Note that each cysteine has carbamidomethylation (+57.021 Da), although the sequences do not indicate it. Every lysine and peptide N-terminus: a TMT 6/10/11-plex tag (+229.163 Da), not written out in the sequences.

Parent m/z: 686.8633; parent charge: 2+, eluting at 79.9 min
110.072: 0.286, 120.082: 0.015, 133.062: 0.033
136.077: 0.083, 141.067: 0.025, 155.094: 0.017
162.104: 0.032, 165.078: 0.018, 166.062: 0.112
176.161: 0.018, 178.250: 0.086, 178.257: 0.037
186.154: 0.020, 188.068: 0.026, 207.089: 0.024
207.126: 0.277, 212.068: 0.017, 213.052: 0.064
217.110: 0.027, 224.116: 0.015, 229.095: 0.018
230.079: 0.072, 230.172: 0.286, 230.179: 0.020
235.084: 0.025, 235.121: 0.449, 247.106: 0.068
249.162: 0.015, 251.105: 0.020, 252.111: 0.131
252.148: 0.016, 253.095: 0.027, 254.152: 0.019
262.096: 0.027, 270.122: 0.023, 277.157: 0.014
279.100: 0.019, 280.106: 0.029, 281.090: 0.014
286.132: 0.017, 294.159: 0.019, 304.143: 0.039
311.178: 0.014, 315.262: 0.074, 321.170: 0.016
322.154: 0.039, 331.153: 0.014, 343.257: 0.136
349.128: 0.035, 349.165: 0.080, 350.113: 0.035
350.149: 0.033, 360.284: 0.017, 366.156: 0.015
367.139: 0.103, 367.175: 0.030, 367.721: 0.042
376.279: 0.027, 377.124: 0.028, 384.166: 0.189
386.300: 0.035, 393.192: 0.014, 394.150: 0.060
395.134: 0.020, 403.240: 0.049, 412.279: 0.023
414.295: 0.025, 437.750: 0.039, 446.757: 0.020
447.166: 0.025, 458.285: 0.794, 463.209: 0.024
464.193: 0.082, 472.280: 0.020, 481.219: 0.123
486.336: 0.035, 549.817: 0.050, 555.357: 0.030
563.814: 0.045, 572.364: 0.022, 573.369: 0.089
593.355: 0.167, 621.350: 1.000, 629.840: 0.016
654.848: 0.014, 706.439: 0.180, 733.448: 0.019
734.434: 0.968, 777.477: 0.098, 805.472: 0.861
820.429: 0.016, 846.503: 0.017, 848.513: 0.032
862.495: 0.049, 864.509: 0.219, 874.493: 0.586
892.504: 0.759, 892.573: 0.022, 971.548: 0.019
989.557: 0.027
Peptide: LDYLASPHNN, near certain, 99%
Error: +9.8 ppm
Bonds covered: 9 of 9
Species: Desulfitobacterium hafniense
Neutral mass: 1371.712 Da
Residues the ladder does not order: none
Peak labels:
110.072: Imm-H
133.062: y1
136.077: Imm-Y
207.126: int. PH-CO
224.116: int. HN-CO
229.095: y2-H2O
230.079: y2-NH3
230.172: cleaved tag
235.121: int. PH
247.106: y2
249.162: int. YL-CO
251.105: int. DY-CO
252.111: int. HN
277.157: int. YL
279.100: int. DY
304.143: int. SPH-H2O
315.262: a1
322.154: int. SPH
343.257: b1
349.165: int. PHN
366.156: y3-H2O
367.139: y3-NH3
384.166: y3
393.192: int. ASPH
458.285: b2
463.209: y4-H2O
464.193: y4-NH3
481.219: y4
563.814: b8^2
593.355: a3
621.350: b3
706.439: a4
734.434: b4
777.477: a5
805.472: b5
864.509: a6
874.493: b6-H2O
892.504: b6
971.548: b7-H2O
989.557: b7

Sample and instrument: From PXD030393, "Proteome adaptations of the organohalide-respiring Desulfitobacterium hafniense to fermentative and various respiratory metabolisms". Sample organism: Desulfitobacterium hafniense DCB-2. Sample conditions: strain: DCB-2; material: cells; extract: OFF-Gel peptide fraction; fraction: 04. Proteins were cut into peptides with trypsin. Acquisition details: instrument Orbitrap Fusion Lumos, fragmentation HCD.